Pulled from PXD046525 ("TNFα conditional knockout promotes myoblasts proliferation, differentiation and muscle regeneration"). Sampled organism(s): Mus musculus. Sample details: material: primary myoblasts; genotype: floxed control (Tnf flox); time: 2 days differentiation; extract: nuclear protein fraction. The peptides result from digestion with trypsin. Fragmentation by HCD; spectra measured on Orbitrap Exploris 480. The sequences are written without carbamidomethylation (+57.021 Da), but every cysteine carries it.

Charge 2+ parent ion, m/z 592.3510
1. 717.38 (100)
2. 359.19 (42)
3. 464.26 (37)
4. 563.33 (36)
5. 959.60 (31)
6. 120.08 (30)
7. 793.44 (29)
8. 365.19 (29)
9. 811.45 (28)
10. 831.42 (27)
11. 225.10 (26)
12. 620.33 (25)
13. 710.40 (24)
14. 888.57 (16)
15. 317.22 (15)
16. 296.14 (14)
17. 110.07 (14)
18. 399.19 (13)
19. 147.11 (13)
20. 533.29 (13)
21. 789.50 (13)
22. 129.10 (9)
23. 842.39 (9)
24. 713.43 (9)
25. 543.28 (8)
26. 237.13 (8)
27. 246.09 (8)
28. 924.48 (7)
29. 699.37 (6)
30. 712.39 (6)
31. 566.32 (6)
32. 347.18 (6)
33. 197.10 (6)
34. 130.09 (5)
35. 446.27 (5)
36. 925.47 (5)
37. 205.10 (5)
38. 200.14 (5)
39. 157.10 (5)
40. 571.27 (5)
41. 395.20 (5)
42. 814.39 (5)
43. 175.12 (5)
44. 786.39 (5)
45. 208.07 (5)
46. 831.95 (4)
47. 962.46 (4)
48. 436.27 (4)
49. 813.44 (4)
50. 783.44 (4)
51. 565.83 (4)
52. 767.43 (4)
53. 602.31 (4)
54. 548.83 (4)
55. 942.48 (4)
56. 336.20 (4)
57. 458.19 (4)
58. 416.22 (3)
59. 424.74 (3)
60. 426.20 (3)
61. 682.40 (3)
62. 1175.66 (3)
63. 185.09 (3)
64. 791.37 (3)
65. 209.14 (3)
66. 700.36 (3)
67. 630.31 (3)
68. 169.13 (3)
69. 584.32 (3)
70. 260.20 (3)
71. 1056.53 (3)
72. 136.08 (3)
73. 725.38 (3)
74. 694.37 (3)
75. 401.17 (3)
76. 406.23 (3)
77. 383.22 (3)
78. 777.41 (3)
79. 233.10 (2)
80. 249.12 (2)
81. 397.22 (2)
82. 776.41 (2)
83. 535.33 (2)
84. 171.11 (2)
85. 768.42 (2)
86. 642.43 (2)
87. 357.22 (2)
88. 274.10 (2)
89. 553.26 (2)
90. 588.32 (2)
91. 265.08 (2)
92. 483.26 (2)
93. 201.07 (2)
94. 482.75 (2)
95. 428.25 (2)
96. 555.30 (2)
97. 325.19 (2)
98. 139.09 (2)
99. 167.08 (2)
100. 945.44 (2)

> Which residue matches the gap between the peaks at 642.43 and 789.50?
gap=147.07; residue=phenylalanine (F); residue mass=147.07

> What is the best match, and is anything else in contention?
SHAVFQIILR
Reliability: 99%

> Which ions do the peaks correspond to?
H immonium = 110.07, F immonium = 120.08, y1 = 175.12, a2 = 197.10, b2 = 225.10, b3 = 296.14, b4 = 395.20, y9 2+ = 548.83, y5 = 642.43, y6 = 789.50, y7 = 888.57, y8 = 959.60